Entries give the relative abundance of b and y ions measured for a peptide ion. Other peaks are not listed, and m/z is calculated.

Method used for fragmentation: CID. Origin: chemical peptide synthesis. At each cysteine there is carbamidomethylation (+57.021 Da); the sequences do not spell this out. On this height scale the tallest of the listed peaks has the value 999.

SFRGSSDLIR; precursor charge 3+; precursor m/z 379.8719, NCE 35
175.119 -- 179 y1
196.108 -- 26 b3^2
201.147 -- 243 y3^2
224.619 -- 26 b4^2
235.108 -- 141 b2
258.661 -- 154 y4^2
268.135 -- 51 b5^2
288.203 -- 999 y2
302.177 -- 282 y5^2
311.651 -- 64 b6^2
345.693 -- 13 y6^2
369.164 -- 628 b7^2
374.203 -- 756 y7^2
391.209 -- 26 b3
401.287 -- 704 y3
425.706 -- 192 b8^2
448.230 -- 26 b4
452.254 -- 487 y8^2
482.248 -- 26 b9^2
516.314 -- 423 y4
525.788 -- 141 y9^2
535.262 -- 166 b5
603.346 -- 115 y5
622.294 -- 141 b6
737.321 -- 192 b7
850.405 -- 26 b8

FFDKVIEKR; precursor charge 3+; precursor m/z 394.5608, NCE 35
175.119 -- 40 y1
273.174 -- 50 y4^2
295.144 -- 100 b2
303.214 -- 150 y2
319.171 -- 50 b5^2
322.708 -- 40 y5^2
375.713 -- 170 b6^2
386.756 -- 250 y6^2
410.171 -- 30 b3
432.257 -- 130 y3
444.269 -- 779 y7^2
517.803 -- 999 y8^2
538.266 -- 20 b4
545.341 -- 100 y4
637.334 -- 40 b5
644.409 -- 80 y5

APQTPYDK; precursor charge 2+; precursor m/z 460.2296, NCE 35
147.113 -- 20 y1
169.097 -- 60 b2
262.140 -- 80 y2
297.156 -- 20 b3
376.185 -- 90 y6^2
398.203 -- 70 b4
425.203 -- 999 y3
522.256 -- 170 y4
623.304 -- 240 y5
751.362 -- 240 y6
773.346 -- 60 b7
848.415 -- 20 y7

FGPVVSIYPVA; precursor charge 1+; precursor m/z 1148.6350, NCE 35
401.218 -- 30 b4
449.239 -- 50 y4
500.287 -- 150 b5
587.319 -- 30 b6
649.356 -- 50 y6
700.403 -- 180 b7
748.424 -- 70 y7
847.492 -- 30 y8
863.466 -- 999 b8
944.545 -- 90 y9
960.519 -- 80 b9
1059.587 -- 410 b10

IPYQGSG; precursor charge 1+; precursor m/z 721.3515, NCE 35
348.151 -- 120 y4
374.207 -- 130 b3
502.266 -- 579 b4
511.215 -- 220 y5
559.287 -- 260 b5
608.267 -- 999 y6
646.320 -- 250 b6

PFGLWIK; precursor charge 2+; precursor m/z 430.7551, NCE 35
147.113 -- 50 y1
245.128 -- 180 b2
260.197 -- 30 y2
302.150 -- 30 b3
415.234 -- 40 b4
446.276 -- 40 y3
559.360 -- 30 y4
601.313 -- 80 b5
616.382 -- 999 y5
714.397 -- 110 b6
763.450 -- 410 y6

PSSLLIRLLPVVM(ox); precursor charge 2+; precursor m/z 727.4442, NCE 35
265.122 -- 60 y2
461.243 -- 649 y4
498.292 -- 10 b5
545.853 -- 20 b10^2
574.327 -- 40 y5
595.387 -- 50 b11^2
611.376 -- 10 b6
644.921 -- 130 b12^2
767.477 -- 20 b7
843.512 -- 30 y7
880.561 -- 50 b8
956.596 -- 30 y8
993.646 -- 999 b9
1069.680 -- 10 y9
1189.767 -- 80 b11
1288.835 -- 50 b12

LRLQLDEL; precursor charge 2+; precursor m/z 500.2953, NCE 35
261.145 -- 110 y2
270.192 -- 160 b2
312.713 -- 30 b5^2
370.227 -- 120 b6^2
376.171 -- 220 y3
383.277 -- 80 b3
434.748 -- 829 b7^2
443.753 -- 110 y7^2
489.255 -- 280 y4
511.335 -- 420 b4
617.314 -- 40 y5
624.419 -- 659 b5
730.398 -- 240 y6
739.446 -- 599 b6
868.489 -- 999 b7
886.499 -- 30 y7

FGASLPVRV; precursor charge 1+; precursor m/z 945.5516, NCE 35
373.256 -- 20 y3
470.309 -- 80 y4
476.250 -- 50 b5
573.303 -- 20 b6
583.393 -- 170 y5
670.425 -- 90 y6
672.372 -- 20 b7
741.462 -- 110 y7
798.483 -- 70 y8
828.473 -- 999 b8

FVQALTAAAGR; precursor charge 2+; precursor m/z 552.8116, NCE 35
175.119 -- 30 y1
232.140 -- 270 y2
247.144 -- 270 b2
273.653 -- 10 y6^2
303.178 -- 450 y3
330.195 -- 20 y7^2
365.714 -- 20 y8^2
374.215 -- 999 y4
375.203 -- 659 b3
429.743 -- 939 y9^2
445.252 -- 939 y5
446.240 -- 659 b4
479.277 -- 200 y10^2
546.299 -- 689 y6
559.324 -- 470 b5
659.383 -- 829 y7
660.372 -- 859 b6
730.421 -- 969 y8
731.409 -- 669 b7
802.446 -- 340 b8
858.479 -- 809 y9
873.483 -- 340 b9
930.504 -- 60 b10
957.548 -- 20 y10

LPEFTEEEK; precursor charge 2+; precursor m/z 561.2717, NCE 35
211.144 -- 30 b2
276.155 -- 40 y2
340.187 -- 20 b3
405.198 -- 20 y3
487.255 -- 10 b4
504.730 -- 999 y8^2
534.241 -- 20 y4
635.288 -- 60 y5
717.345 -- 10 b6
782.357 -- 110 y6
846.388 -- 60 b7
911.399 -- 160 y7
975.431 -- 10 b8
1008.452 -- 80 y8

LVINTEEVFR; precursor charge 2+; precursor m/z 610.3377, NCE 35
213.160 -- 290 b2
322.187 -- 150 y2
326.244 -- 120 b3
421.256 -- 110 y3
440.287 -- 70 b4
504.261 -- 659 y8^2
541.334 -- 60 b5
550.298 -- 160 y4
553.796 -- 50 y9^2
670.377 -- 40 b6
679.341 -- 240 y5
780.389 -- 320 y6
799.420 -- 30 b7
894.432 -- 599 y7
898.488 -- 70 b8
1007.516 -- 999 y8
1045.556 -- 40 b9
1106.584 -- 20 y9

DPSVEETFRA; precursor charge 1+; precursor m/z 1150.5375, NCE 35
623.315 -- 20 y5
938.458 -- 50 y8
1035.510 -- 999 y9
1061.490 -- 20 b9

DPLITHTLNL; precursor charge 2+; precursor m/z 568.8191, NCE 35
213.087 -- 20 b2
246.145 -- 210 y2
326.171 -- 280 b3
359.229 -- 20 y3
389.708 -- 130 b7^2
439.255 -- 240 b4
446.250 -- 90 b8^2
460.277 -- 40 y4
462.779 -- 80 y8^2
503.272 -- 999 b9^2
511.306 -- 100 y9^2
540.303 -- 110 b5
597.336 -- 60 y5
677.362 -- 60 b6
698.383 -- 500 y6
778.409 -- 60 b7
811.467 -- 220 y7
891.493 -- 609 b8
924.551 -- 60 y8
1005.536 -- 220 b9